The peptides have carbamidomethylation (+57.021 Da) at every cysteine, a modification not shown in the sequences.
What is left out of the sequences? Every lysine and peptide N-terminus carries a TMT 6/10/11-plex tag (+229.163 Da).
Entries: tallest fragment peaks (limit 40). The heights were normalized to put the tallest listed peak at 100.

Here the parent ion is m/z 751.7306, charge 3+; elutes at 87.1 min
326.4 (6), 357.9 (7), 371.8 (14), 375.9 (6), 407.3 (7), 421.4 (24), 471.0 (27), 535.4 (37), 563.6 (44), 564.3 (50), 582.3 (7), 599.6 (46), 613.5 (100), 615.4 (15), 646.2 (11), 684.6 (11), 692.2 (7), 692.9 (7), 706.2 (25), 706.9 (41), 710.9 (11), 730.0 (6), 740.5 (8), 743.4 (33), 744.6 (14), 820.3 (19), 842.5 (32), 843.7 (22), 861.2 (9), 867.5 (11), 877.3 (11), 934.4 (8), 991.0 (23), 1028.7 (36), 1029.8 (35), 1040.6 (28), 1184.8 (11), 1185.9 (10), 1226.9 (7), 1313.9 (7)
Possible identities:
1) QSHCVVEGVWVQNNIVR (confidence 0.99)
Molecular formula: C95[13C]4H158N29[15N]O28S; Error: +0.6 ppm; Matched intensity: 60%; Backbone bonds with an ion: 13 of 16; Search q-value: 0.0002; Protein's organism: Paratrimastix pyriformis; Neutral mass: 2252.170 Da; Stretches of unproven order: Q1-H3, V16-R17
Peaks accounted for: y5 at 615.4, y6 at 743.4, y7 at 842.5, y8 at 1028.7, y10 at 1184.8, y11 at 1313.9, y12²⁺ at 706.9, b3 at 582.3, b4²⁺ at 371.8, b5²⁺ at 421.4, b6²⁺ at 471.0, b7²⁺ at 535.4, b8²⁺ at 563.6, b9²⁺ at 613.5, b12²⁺ at 820.3, b13²⁺ at 877.3, b14²⁺ at 934.4, b15²⁺ at 991.0, y6 13C at 744.6

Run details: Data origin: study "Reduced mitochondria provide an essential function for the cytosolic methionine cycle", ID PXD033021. The sample is from Paratrimastix pyriformis. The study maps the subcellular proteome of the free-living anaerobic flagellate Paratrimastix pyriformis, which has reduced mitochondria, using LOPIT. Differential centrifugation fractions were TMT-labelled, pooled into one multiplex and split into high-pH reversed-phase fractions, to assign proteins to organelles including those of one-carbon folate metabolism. Protease: trypsin. The spectra come from Orbitrap Fusion, and fragmentation was by CID. Fragment tolerance: 0.5 m/z.